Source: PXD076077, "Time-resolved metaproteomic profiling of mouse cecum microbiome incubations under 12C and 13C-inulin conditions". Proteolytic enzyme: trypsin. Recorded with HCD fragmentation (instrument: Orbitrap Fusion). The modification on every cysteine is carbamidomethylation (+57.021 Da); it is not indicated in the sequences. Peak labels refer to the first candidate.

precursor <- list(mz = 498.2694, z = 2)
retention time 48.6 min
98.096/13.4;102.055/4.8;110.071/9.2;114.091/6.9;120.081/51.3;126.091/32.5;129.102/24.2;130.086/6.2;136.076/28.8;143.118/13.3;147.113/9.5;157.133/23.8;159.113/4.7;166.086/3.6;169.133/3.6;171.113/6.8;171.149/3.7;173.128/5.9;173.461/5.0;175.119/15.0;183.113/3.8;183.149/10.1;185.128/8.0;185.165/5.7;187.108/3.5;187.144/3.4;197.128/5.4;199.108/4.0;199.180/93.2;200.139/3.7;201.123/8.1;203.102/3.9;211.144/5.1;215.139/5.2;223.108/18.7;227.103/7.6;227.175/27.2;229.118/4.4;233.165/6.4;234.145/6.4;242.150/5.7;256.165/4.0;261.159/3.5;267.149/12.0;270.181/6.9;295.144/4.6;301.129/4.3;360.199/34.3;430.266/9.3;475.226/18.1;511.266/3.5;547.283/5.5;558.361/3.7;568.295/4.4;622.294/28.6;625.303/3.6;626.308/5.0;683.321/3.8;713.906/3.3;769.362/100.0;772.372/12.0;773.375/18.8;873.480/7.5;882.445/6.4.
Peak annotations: y1 at 175.119, y3 at 360.199, y4 at 475.226, y5 at 622.294, y6 at 769.362, y7 at 882.445, b2 at 227.175, a2 at 199.180, int IF-CO at 233.165, int IF at 261.159, int FF-CO at 267.149, int FF at 295.144, imm. F at 120.081
Candidate: LIFFDQGR - firm, 99%
Error: +0.6 ppm; Explained intensity: 49%; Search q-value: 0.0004; Neutral mass: 994.524 Da